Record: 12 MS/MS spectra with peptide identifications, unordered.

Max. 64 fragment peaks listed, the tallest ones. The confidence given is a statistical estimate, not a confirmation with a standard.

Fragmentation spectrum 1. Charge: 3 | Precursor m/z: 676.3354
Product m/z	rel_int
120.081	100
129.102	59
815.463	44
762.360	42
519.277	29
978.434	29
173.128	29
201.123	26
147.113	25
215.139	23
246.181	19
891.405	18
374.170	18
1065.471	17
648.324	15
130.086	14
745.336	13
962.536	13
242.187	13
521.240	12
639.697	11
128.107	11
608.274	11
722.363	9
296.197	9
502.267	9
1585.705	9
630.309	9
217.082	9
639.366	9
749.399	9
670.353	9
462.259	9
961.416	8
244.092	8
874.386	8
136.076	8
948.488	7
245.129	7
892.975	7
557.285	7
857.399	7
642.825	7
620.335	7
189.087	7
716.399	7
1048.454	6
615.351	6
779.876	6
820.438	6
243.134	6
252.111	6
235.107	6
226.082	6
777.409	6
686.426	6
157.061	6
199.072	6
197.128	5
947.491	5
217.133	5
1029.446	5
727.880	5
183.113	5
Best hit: VTIKPFEFSSENEGSEVK - 0.99
Theoretical neutral mass: 2025.9895 Da
Matched intensity: 81%
Residues the ladder does not order: V1-T2, P5-F6, S15-E16
Explained peaks: 120.081 = immonium F | 129.102 = y1-H2O | 815.463 = b7 | 762.360 = y7 | 519.277 = y5 | 978.434 = y9 | 173.128 = a2 | 201.123 = b2 | 147.113 = y1 | 215.139 = int(TI) | 246.181 = y2 | 891.405 = y8 | 374.170 = int(PFE) | 1065.471 = y10 | 648.324 = y6 | 130.086 = y1-NH3 | 745.336 = y7-NH3 | 962.536 = b8 | 242.187 = int(IK) | 521.240 = int(PFEF) | 608.274 = int(PFEFS) | 296.197 = b3-H2O | 502.267 = int(KPFE) | 1585.705 = y14 | 630.309 = y6-H2O | 217.082 = int(SE) | 462.259 = y4 | 961.416 = y9-NH3 | 244.092 = int(EN) | 874.386 = y8-NH3 | 245.129 = int(PF) | 857.399 = y15++ | 189.087 = int(SE-CO) | 1048.454 = y10-NH3 | 235.107 = int(FS) | 226.082 = int(EN-H2O) | 686.426 = b6 | 199.072 = int(SE-H2O) | 197.128 = int(TI-H2O) | 217.133 = int(PF-CO) | 183.113 = b2-H2O

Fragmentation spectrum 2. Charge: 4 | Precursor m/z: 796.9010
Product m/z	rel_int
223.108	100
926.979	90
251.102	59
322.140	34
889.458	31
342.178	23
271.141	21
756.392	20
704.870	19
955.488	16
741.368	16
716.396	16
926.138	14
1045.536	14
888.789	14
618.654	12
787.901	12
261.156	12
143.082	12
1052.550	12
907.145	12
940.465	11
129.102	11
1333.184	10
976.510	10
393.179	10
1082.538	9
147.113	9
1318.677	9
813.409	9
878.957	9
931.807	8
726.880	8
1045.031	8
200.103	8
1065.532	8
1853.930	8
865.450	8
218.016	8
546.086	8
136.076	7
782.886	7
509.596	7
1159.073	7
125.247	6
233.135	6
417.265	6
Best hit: SYAAQAAQAAYHVPPFPPHQQHAPATSVNK - 0.90
Theoretical neutral mass: 3183.5639 Da
Matched intensity: 63%
Residues the ladder does not order: S1-Y2, A6-Y11, P14-F16, P17-Q20, Q21-A23, P24-V28
Explained peaks: 223.108 = a2 | 926.979 = y17++ | 251.102 = b2 | 322.140 = b3 | 342.178 = int(AAQA) | 271.141 = int(AAQ) | 756.392 = y14++ | 716.396 = y7 | 1045.536 = y19++ iso1 | 888.789 = y25+++ | 261.156 = y2 | 143.082 = int(AA) | 1052.550 = y10 | 129.102 = y1-H2O | 976.510 = y18++ | 393.179 = b4 | 147.113 = y1 | 1045.031 = y19++ | 200.103 = int(AQ) | 136.076 = immonium Y

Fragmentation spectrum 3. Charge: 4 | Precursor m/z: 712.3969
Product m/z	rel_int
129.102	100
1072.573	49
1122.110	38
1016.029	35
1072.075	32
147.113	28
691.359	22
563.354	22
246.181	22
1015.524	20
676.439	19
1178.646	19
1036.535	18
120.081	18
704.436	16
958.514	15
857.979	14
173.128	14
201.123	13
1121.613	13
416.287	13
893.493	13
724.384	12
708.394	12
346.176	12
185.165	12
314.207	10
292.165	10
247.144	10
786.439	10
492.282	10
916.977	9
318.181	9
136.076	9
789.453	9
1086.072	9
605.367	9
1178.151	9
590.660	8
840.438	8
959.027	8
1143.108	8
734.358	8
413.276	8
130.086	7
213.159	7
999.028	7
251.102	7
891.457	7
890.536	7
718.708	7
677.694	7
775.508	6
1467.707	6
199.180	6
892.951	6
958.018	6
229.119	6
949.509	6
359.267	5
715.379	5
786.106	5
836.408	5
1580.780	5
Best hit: KYSIIVLDEAHERTISTDVLFGIVK - 0.99
Theoretical neutral mass: 2845.5589 Da
Matched intensity: 76%
Residues the ladder does not order: K1-Y2, S3-I4, E12-T17
Explained peaks: 129.102 = y1-H2O | 1072.573 = y19++ iso1 | 1016.029 = y18++ iso1 | 1072.075 = y19++ | 147.113 = y1 | 691.359 = b18+++ | 563.354 = y5 | 246.181 = y2 | 1015.524 = y18++ | 676.439 = y6 | 1178.646 = y21++ iso1 | 1036.535 = b18++ | 120.081 = immonium F | 704.436 = b6 | 857.979 = y15++ | 173.128 = int(SI-CO) | 201.123 = int(SI) | 1121.613 = y20++ | 416.287 = y4 | 893.493 = y16++ | 724.384 = b19+++ | 185.165 = int(IV-CO) | 314.207 = int(SII) | 292.165 = b2 | 492.282 = b4 | 318.181 = int(LFG) | 136.076 = immonium Y | 789.453 = y14++ | 1086.072 = b19++ | 605.367 = b5 | 1178.151 = y21++ | 413.276 = int(SIIV) | 130.086 = y1-NH3 | 213.159 = int(IV) | 251.102 = int(YS) | 890.536 = y8 | 775.508 = y7 | 958.018 = y17++ | 229.119 = int(LD) | 949.509 = y17-NH3++ | 359.267 = y3

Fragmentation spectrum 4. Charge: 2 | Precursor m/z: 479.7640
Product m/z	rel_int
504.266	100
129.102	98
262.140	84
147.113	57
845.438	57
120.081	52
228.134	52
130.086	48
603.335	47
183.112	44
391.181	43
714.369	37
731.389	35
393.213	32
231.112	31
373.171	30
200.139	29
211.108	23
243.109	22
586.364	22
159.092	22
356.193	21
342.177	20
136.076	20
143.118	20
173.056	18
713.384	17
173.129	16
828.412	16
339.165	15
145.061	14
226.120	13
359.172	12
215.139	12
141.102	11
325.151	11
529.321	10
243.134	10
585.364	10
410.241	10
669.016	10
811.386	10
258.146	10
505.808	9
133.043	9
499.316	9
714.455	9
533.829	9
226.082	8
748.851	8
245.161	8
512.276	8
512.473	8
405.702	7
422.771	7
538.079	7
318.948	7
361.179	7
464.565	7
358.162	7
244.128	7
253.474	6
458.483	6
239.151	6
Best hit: LNQVLEDK - 0.99
Theoretical neutral mass: 957.5131 Da
Matched intensity: 62%
Residues the ladder does not order: none
Explained peaks: 504.266 = y4 | 129.102 = y1-H2O | 262.140 = y2 | 147.113 = y1 | 845.438 = y7 | 228.134 = b2 | 130.086 = y1-NH3 | 603.335 = y5 | 391.181 = y3 | 714.369 = y6-NH3 | 731.389 = y6 | 373.171 = y3-H2O | 200.139 = a2 | 211.108 = b2-NH3 | 243.109 = int(NQ) | 356.193 = b3 | 342.177 = int(NQV) | 713.384 = y6-H2O | 828.412 = y7-NH3 | 339.165 = b3-NH3 | 215.139 = int(LE-CO) | 243.134 = int(LE) | 358.162 = int(LED) | 244.128 = y2-H2O

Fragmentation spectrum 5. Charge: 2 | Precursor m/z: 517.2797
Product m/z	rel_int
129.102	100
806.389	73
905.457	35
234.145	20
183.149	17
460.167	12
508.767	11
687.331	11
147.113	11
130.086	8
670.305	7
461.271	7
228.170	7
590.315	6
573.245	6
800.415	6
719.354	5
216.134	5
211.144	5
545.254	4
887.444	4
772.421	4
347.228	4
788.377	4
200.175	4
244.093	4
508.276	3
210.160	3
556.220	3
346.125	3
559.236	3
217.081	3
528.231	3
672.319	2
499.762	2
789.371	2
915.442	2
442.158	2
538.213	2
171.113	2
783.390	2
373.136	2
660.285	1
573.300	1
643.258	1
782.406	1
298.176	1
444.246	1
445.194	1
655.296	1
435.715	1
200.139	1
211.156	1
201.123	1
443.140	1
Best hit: KVSEENISK - 0.99
Theoretical neutral mass: 1032.5451 Da
Matched intensity: 86%
Residues the ladder does not order: none
Explained peaks: 129.102 = y1-H2O | 806.389 = y7 | 905.457 = y8 | 234.145 = y2 | 460.167 = int(SEEN) | 508.767 = parent-NH3++ | 687.331 = b6 | 147.113 = y1 | 130.086 = y1-NH3 | 670.305 = b6-NH3 | 461.271 = y4 | 228.170 = b2 | 590.315 = y5 | 800.415 = b7 | 719.354 = y6 | 216.134 = y2-H2O | 211.144 = b2-NH3 | 887.444 = b8 | 772.421 = a7 | 347.228 = y3 | 788.377 = y7-H2O | 200.175 = a2 | 244.093 = int(EN) | 508.276 = parent-H2O++ | 210.160 = b2-H2O | 346.125 = int(SEE) | 217.081 = int(SE) | 783.390 = b7-NH3 | 373.136 = int(EEN) | 782.406 = b7-H2O | 298.176 = b3-NH3 | 444.246 = b4 | 445.194 = int(VSEE) | 435.715 = b8-NH3++ | 201.123 = int(IS)

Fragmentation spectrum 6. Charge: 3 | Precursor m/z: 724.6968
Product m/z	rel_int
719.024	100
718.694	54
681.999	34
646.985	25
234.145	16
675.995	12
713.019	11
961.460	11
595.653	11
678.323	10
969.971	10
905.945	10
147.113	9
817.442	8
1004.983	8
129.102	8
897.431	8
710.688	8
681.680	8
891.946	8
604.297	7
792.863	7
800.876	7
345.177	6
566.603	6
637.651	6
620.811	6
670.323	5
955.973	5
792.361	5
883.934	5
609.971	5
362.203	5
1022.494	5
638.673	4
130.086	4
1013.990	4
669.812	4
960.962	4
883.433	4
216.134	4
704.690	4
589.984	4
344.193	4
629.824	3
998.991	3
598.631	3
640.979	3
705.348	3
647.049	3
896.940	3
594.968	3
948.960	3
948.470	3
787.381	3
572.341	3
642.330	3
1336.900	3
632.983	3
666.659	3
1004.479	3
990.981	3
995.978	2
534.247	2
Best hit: EEEQRRQQRDSSAPLQSK - 0.90
Theoretical neutral mass: 2171.0679 Da
Matched intensity: 63%
Residues the ladder does not order: Q4-R9, S11-A13, P14-L15
Explained peaks: 719.024 = parent-NH3+++ | 718.694 = parent-H2O+++ | 234.145 = y2 | 961.460 = b16-NH3++ | 595.653 = y15+++ | 678.323 = b10++ | 969.971 = b16++ | 905.945 = b15++ | 147.113 = y1 | 817.442 = y8 | 1004.983 = b17-NH3++ | 129.102 = y1-H2O | 897.431 = b15-NH3++ | 681.680 = y17+++ | 792.863 = b13-NH3++ iso1 | 800.876 = b13++ | 345.177 = y3-NH3 | 620.811 = b9++ | 792.361 = b13-NH3++ | 362.203 = y3 | 638.673 = y16+++ | 130.086 = y1-NH3 | 669.812 = b10-NH3++ | 960.962 = b16-H2O++ | 216.134 = y2-H2O | 344.193 = y3-H2O | 896.940 = b15-H2O++ | 572.341 = y5 | 1004.479 = b17-H2O++ | 534.247 = b8-NH3++

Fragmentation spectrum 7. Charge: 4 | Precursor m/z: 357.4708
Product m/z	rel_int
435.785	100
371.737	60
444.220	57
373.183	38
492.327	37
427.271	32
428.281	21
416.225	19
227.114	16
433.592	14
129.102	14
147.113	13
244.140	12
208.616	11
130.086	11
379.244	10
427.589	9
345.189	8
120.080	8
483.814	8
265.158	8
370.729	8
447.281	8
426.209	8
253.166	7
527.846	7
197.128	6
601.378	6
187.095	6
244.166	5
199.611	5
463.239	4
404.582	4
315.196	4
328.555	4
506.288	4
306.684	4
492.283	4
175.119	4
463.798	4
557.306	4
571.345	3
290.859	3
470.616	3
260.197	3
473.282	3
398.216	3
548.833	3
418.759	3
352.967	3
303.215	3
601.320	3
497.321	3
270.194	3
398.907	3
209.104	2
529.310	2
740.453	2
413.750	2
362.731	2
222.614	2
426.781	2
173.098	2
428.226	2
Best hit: SREAILRANLRK - 0.99
Theoretical neutral mass: 1425.8528 Da
Matched intensity: 69%
Residues the ladder does not order: A8-N9
Explained peaks: 435.785 = y7++ | 444.220 = b4 | 373.183 = b3 | 492.327 = y8++ | 427.271 = y7-NH3++ | 416.225 = a4 | 227.114 = b2-NH3 | 129.102 = y1-H2O | 147.113 = y1 | 244.140 = b2 | 130.086 = y1-NH3 | 379.244 = y6++ | 427.589 = b11+++ | 345.189 = a3 | 483.814 = y8-NH3++ | 370.729 = y6-NH3++ | 447.281 = y11+++ | 426.209 = b4-H2O | 253.166 = y6+++ | 527.846 = y9++ | 601.378 = y5 | 187.095 = b3++ | 328.555 = y8+++ | 506.288 = b9++ | 557.306 = b5 | 290.859 = y7+++ | 352.967 = parent-H2O++++ | 303.215 = y2 | 270.194 = int(LR) | 529.310 = a5 | 740.453 = y6-NH3 | 413.750 = b7++ | 222.614 = b4++

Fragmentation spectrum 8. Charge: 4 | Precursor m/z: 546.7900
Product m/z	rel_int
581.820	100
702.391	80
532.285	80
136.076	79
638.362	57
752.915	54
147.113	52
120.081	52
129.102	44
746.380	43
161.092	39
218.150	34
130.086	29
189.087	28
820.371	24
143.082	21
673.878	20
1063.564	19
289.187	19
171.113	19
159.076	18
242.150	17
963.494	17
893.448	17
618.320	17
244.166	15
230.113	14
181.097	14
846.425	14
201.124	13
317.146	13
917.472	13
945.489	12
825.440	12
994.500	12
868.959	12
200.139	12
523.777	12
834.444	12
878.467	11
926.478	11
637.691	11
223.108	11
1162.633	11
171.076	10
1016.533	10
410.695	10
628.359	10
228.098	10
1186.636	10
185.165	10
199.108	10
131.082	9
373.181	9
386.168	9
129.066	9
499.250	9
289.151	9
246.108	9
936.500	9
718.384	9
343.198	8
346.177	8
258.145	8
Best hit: STGALSYTGAIVGARQNTFAAK - 0.99
Theoretical neutral mass: 2183.1335 Da
Matched intensity: 73%
Residues the ladder does not order: S1-T2, L5-S6, G13-F19
Explained peaks: 581.820 = y11++ | 702.391 = y14++ | 532.285 = y10++ | 136.076 = immonium Y | 638.362 = y12++ | 752.915 = y15++ | 147.113 = y1 | 120.081 = immonium F | 129.102 = y1-H2O | 161.092 = a2 | 218.150 = y2 | 130.086 = y1-NH3 | 189.087 = b2 | 143.082 = int(AA) | 673.878 = y13++ | 1063.564 = y10 | 289.187 = y3 | 159.076 = int(TG) | 242.150 = int(GAL) | 230.113 = int(TGA) | 201.124 = y2-NH3 | 317.146 = b4 | 825.440 = y16-H2O++ | 868.959 = y17-H2O++ | 200.139 = y2-H2O | 523.777 = y10-NH3++ | 834.444 = y16++ | 1162.633 = y11 | 171.076 = b2-H2O | 228.098 = b3-H2O | 131.082 = int(TG-CO) | 129.066 = int(GA) | 499.250 = b6-H2O | 289.151 = a4 | 246.108 = b3 | 343.198 = int(TGAL)

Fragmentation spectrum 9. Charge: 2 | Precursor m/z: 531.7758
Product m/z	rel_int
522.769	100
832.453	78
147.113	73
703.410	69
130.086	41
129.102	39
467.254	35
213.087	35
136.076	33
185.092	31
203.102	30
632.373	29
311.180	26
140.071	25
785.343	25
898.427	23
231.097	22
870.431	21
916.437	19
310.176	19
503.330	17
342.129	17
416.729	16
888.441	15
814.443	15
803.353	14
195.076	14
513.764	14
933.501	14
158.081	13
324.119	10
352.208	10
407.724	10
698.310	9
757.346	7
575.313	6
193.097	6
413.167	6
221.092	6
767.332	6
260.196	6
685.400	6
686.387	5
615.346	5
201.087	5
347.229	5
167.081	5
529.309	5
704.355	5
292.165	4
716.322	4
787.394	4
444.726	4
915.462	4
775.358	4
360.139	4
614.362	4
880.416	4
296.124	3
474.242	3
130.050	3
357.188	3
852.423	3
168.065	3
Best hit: ETEAERSIK - 0.99
Theoretical neutral mass: 1061.5353 Da
Matched intensity: 74%
Residues the ladder does not order: none
Explained peaks: 522.769 = parent-H2O++ | 832.453 = y7 | 147.113 = y1 | 703.410 = y6 | 130.086 = y1-NH3 | 129.102 = y1-H2O | 467.254 = y8++ | 213.087 = b2-H2O | 203.102 = a2 | 632.373 = y5 | 785.343 = b7-H2O | 898.427 = b8-H2O | 231.097 = b2 | 916.437 = b8 | 503.330 = y4 | 342.129 = b3-H2O | 416.729 = y7++ | 888.441 = a8 | 814.443 = y7-H2O | 803.353 = b7 | 933.501 = y8 | 352.208 = y6++ | 407.724 = y7-H2O++ | 698.310 = b6-H2O | 413.167 = b4-H2O | 260.196 = y2 | 685.400 = y6-H2O | 686.387 = y6-NH3 | 615.346 = y5-NH3 | 201.087 = int(EA) | 347.229 = y3 | 716.322 = b6 | 775.358 = a7 | 360.139 = b3 | 614.362 = y5-H2O | 357.188 = int(AER)

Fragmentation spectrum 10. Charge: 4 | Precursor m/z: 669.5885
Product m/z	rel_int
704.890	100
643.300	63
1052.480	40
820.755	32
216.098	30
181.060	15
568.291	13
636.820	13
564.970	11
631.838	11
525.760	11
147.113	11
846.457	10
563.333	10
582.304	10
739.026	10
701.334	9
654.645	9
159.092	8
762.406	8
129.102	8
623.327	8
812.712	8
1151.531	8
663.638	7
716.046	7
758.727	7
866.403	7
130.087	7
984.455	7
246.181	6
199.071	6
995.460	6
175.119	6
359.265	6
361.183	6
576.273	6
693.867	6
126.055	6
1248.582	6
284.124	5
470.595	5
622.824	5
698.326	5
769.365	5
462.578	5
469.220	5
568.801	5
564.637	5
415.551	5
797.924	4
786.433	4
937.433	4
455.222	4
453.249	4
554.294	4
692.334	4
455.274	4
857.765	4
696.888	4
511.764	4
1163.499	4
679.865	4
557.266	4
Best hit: SQWERPEAPADPGEIRC(cam)SHLLVK - 0.90
Theoretical neutral mass: 2674.3286 Da
Matched intensity: 41%
Residues the ladder does not order: S1-Q2, E4-A8, P12-E14, I15-L20
Explained peaks: 704.890 = y12++ | 820.755 = y21+++ | 216.098 = b2 | 147.113 = y1 | 846.457 = y15++ | 563.333 = y9++ | 159.092 = immonium W | 762.406 = y13++ | 129.102 = y1-H2O | 758.727 = y20+++ | 130.087 = y1-NH3 | 984.455 = b8 | 246.181 = y2 | 199.071 = b2-NH3 | 359.265 = y3 | 284.124 = int(PAD) | 564.637 = y15+++ | 797.924 = y14++

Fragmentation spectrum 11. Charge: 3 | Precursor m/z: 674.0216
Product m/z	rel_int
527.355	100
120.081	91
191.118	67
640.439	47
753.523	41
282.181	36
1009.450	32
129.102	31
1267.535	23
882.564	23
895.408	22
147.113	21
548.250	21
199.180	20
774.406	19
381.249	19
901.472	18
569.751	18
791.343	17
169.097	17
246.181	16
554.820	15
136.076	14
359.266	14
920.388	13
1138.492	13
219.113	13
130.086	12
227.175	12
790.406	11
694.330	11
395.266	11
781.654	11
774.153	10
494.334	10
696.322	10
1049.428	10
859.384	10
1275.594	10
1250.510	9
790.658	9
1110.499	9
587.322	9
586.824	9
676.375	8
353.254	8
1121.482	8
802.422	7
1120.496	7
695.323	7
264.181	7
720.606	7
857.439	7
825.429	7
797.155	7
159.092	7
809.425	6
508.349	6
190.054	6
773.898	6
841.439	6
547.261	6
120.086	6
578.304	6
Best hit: AFGDRFSGGNEEILPALVK - 0.99
Theoretical neutral mass: 2019.0425 Da
Matched intensity: 71%
Residues the ladder does not order: A1-F2, G3-R5, S7-G9, P15-A16
Explained peaks: 527.355 = y5 | 120.081 = immonium F | 191.118 = a2 | 640.439 = y6 | 753.523 = y7 | 282.181 = int(LPA) | 1009.450 = b10 | 129.102 = y1-H2O | 1267.535 = b12 | 882.564 = y8 | 895.408 = b9 | 147.113 = y1 | 199.180 = int(IL-CO) | 381.249 = int(PALV) | 901.472 = y17++ | 569.751 = b11++ | 169.097 = int(PA) | 246.181 = y2 | 554.820 = y10-NH3++ | 359.266 = y3 | 1138.492 = b11 | 219.113 = b2 | 130.086 = y1-NH3 | 227.175 = int(IL) | 694.330 = b6 | 395.266 = int(ILPA) | 1250.510 = b12-NH3 | 1110.499 = a11 | 264.181 = y5++ | 547.261 = b5

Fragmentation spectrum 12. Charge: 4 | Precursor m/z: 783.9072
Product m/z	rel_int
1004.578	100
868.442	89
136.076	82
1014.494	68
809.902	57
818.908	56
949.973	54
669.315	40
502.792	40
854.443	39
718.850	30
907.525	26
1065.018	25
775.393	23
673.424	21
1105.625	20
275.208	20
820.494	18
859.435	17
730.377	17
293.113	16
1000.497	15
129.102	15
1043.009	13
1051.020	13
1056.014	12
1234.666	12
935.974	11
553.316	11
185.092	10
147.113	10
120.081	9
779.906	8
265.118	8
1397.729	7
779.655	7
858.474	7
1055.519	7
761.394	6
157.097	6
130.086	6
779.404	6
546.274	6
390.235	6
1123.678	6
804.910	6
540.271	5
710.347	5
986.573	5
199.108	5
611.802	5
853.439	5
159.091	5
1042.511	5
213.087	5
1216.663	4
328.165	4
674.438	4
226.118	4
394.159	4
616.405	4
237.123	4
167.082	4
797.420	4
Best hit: DDRYFARLGQDVLSVYETPSFGLLDKK - 0.99
Theoretical neutral mass: 3131.5928 Da
Matched intensity: 84%
Residues the ladder does not order: D1-Q10
Explained peaks: 1004.578 = y9 | 868.442 = b15++ | 136.076 = immonium Y | 1014.494 = b17++ | 809.902 = b14-H2O++ | 818.908 = b14++ | 949.973 = b16++ | 669.315 = b11++ | 502.792 = y9++ | 718.850 = b12++ | 907.525 = y8 | 1065.018 = b18++ | 775.393 = b13++ | 673.424 = y6 | 1105.625 = y10 | 275.208 = y2 | 820.494 = y7 | 859.435 = b15-H2O++ | 293.113 = int(YE) | 129.102 = y1-H2O | 1056.014 = b18-H2O++ | 1234.666 = y11 | 553.316 = y10++ | 185.092 = int(PS) | 147.113 = y1 | 120.081 = immonium F | 779.906 = parent-NH3++++ iso1 | 265.118 = int(YE-CO) | 1397.729 = y12 | 779.655 = parent-NH3++++ | 157.097 = int(PS-CO) | 130.086 = y1-NH3 | 779.404 = parent-H2O++++ | 546.274 = b14+++ | 390.235 = y3 | 710.347 = b18+++ | 986.573 = y9-H2O | 199.108 = int(TP) | 611.802 = b10++ | 1216.663 = y11-H2O | 394.159 = int(YET) | 616.405 = y5 | 167.082 = int(PS-H2O)

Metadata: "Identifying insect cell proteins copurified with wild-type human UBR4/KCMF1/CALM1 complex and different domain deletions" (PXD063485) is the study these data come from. Origin (species): Trichoplusia ni. Experimental condition: strain: High Five cells; material: purified recombinant human UBR4/KCMF1/CALM1 complex with copurified insect proteins; extract: HisTrap affinity and size-exclusion purification. The digesting enzyme was trypsin. Acquisition: HCD on Orbitrap Exploris 480.